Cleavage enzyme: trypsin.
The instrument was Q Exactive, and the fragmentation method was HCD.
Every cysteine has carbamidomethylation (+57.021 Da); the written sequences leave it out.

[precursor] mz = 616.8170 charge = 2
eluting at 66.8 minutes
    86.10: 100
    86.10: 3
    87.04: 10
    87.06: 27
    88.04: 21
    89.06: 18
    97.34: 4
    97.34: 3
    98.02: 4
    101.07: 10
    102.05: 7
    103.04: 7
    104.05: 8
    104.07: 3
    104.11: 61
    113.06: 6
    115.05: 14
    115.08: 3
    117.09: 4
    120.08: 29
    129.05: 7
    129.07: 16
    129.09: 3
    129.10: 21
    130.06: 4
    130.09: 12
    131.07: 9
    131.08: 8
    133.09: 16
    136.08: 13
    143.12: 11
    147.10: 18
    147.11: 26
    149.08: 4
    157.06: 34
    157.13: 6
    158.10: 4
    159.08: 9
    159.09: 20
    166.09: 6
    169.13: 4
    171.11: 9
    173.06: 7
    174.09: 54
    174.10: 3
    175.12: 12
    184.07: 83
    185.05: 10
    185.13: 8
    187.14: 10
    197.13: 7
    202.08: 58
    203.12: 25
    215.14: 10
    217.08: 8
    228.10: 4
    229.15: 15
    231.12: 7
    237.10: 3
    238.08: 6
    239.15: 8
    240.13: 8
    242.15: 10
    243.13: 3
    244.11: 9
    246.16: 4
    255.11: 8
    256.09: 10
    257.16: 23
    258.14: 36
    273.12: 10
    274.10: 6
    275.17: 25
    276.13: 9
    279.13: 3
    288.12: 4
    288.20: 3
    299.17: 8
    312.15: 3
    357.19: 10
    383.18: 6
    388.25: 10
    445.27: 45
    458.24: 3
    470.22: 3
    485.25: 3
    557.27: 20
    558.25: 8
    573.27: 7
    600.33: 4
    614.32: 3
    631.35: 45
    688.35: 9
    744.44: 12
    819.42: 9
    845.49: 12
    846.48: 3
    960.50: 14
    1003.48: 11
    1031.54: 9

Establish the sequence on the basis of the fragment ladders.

The precursor has m/z 616.8170 and charge 2+, which gives a neutral mass of 1231.619 Da.

The y series goes from the C-terminus, and its starting value is water plus a proton (19.018):
y1 147.11: +128.09 = K
y2 275.17: +128.06 = Q
y3 388.25: +113.08 = L/I
y4 445.27: +57.02 = G
y5 631.35: +186.08 = W
y6 744.44: +113.09 = L/I
y7 845.49: +101.05 = T
y8 960.50: +115.01 = D
y9 1031.54: +71.04 = A
From the last y ion to the whole peptide (MH+): 201.09 = a gap that fits N + S (order open)

In the b series, reading runs from the N-terminus and begins at a proton (1.007):
b2 202.08: +201.07 = a gap that fits N + S (order open)
b3 273.12: +71.04 = A

Partial sequence: [201.07 Da]ADTLWGLQK. Leu and Ile weigh the same, so both are written L.

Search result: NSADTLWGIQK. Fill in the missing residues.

- NS: calculated 201.075, observed 201.07
Whole peptide: calculated 1231.620 Da, measured 1231.619.

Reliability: high
Peaks accounted for: Imm-L/I at 86.10, b2-H2O at 184.07, b2 at 202.08, a2 at 174.09, y5 at 631.35, y4 at 445.27, y2-NH3 at 258.14, a1 at 87.06, y1 at 147.11, y2 at 275.17, y2-H2O at 257.16, y1-H2O at 129.10, Imm-D at 88.04, Imm-W at 159.09, y8 at 960.50, y7 at 845.49, y6 at 744.44, y1-NH3 at 130.09, GI-CO internal at 143.12, IQ internal at 242.15, y3 at 388.25, b2-NH3 at 185.05, b3 at 273.12, LWG internal at 357.19, TL internal at 215.14, TL-CO internal at 187.14, Imm-Q at 101.07, b3-NH3 at 256.09, y9 at 1031.54, GI internal at 171.11, WG internal at 244.11, SA internal at 159.08, SA-CO internal at 131.08, b3-H2O at 255.11, GIQ internal at 299.17, DT internal at 217.08, TL-H2O internal at 197.13, SAD internal at 274.10, ADT internal at 288.12, WGIQ internal at 485.25, TLWG internal at 458.24, y5-NH3 at 614.32